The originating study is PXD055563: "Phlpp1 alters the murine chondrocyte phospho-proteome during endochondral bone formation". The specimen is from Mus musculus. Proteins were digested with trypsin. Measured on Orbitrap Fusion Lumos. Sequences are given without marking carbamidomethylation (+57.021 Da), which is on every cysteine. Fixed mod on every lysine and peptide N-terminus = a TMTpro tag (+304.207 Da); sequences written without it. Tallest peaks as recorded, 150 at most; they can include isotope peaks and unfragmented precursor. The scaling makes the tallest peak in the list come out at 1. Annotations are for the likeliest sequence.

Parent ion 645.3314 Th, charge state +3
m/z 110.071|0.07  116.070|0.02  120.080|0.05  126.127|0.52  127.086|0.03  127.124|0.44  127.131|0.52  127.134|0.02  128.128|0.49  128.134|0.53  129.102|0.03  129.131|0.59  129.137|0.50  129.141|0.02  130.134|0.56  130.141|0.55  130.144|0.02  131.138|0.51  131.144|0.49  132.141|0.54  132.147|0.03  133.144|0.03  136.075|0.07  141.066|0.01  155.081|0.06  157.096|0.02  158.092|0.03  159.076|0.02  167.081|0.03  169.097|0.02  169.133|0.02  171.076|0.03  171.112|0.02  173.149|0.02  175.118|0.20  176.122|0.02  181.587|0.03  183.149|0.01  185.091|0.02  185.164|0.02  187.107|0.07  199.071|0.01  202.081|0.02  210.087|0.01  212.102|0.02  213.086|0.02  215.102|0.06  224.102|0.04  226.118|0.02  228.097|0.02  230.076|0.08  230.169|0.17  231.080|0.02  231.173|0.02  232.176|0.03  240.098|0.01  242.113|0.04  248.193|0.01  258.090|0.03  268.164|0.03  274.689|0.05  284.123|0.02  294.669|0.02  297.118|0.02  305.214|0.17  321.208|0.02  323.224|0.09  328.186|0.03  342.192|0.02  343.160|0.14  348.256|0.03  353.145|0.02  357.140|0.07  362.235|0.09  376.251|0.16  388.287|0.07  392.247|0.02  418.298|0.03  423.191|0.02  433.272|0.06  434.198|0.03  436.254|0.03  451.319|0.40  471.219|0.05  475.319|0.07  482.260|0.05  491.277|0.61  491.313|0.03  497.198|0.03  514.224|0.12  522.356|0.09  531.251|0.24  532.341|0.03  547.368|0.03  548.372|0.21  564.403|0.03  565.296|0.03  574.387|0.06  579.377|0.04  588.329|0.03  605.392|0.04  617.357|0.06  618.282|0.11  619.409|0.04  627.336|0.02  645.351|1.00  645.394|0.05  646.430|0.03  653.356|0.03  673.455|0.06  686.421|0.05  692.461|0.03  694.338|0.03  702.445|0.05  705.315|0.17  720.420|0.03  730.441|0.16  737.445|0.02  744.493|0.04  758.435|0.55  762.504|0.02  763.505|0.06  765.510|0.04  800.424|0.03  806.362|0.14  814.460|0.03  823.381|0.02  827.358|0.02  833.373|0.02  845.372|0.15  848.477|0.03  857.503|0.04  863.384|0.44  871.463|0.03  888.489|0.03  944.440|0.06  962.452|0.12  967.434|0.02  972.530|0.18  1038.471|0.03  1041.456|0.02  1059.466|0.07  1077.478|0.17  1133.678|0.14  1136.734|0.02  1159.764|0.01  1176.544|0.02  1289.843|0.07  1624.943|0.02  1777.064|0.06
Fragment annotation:
175.118	y1 +R
434.198	y4 +GSD
531.251	y5 +P
618.282	y6 +S
705.315	y7 +S
806.362	y8 +T
863.384	y9 +G
962.452	y10 +V
1077.478	y11 +D
1176.544	y12 +V
376.251	b1 +A
491.277	b2 +D
588.329	b3 +P
758.435	b5 +GL
857.503	b6 +V
972.530	b7 +D
158.092	y1-NH3
514.224	y5-NH3
845.372	y9-H2O
423.191	y9-H2O(2+)
944.440	y10-H2O
1059.466	y11-H2O
627.336	b4-H2O
348.256	a1
730.441	a5
127.086	internal PG-CO
129.102	internal VG-CO
141.066	internal GT-H2O
155.081	internal PG
157.096	internal VG
159.076	internal GT
167.081	internal SP-H2O
171.112	internal GL
185.091	internal SP
187.107	internal VD-CO
213.086	internal DP
215.102	internal VD
224.102	internal SPG-H2O
242.113	internal SPG
268.164	internal PGL
328.186	internal LVD
357.140	internal PGSD
482.260	internal PGLVD
305.214	cleaved tag
126.127	tag reporter
127.124	tag reporter
127.131	tag reporter
127.134	tag reporter
128.128	tag reporter
128.134	tag reporter
129.131	tag reporter
129.137	tag reporter
129.141	tag reporter
130.134	tag reporter
130.141	tag reporter
130.144	tag reporter
131.138	tag reporter
131.144	tag reporter
132.141	tag reporter
132.147	tag reporter
133.144	tag reporter
176.122	y1 13C
Proposed sequence: ADPGLVDVGTSSPGSDR
Probability correct: 99%
Modified residues: only the fixed ones
Elemental formula: C74[13C]7H133N21[15N]2O31
Calculated monoisotopic mass: 1932.9713 Da
Precursor mass error: +0.5 ppm
Backbone bonds with an ion: 13 of 16
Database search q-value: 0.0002
Measured neutral mass: 1932.972 Da